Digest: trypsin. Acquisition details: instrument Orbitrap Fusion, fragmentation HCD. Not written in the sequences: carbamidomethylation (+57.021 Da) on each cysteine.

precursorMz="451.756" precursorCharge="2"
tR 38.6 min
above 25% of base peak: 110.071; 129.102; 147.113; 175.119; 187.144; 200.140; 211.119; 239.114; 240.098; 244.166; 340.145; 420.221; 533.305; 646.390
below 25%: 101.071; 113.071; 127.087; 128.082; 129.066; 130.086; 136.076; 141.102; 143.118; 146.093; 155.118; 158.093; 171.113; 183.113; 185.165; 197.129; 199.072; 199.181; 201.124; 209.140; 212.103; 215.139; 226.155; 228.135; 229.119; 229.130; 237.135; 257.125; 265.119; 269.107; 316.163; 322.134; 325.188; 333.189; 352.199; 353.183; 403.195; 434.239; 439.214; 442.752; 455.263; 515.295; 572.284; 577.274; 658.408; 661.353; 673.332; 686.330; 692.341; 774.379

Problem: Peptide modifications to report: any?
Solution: No, none to report.

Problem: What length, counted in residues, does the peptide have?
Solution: Its length is 8 residues.

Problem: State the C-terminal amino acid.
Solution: Arginine, symbol R.

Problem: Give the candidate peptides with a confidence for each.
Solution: QQILSSAR (0.99)

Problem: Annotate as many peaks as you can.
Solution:
101.07 → a(1)
158.09 → y(1)-NH3
175.12 → y(1)
229.13 → a(2)
239.11 → b(2)-H2O
240.10 → b(2)-NH3
257.13 → b(2)
316.16 → y(3)-NH3
333.19 → y(3)
352.20 → b(3)-H2O
353.18 → b(3)-NH3
403.20 → y(4)-NH3
420.22 → y(4)
442.75 → p-H2O++
515.30 → y(5)-H2O
533.31 → y(5)
646.39 → y(6)

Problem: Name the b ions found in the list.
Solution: b2.

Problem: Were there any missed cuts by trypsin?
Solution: Zero missed sites.

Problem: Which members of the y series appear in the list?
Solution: y1, y3, y4, y5 and y6.

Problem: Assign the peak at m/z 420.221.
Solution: m/z 420.221 is assigned as y(4), that is, the last 4 residues (SSAR), charge 1+.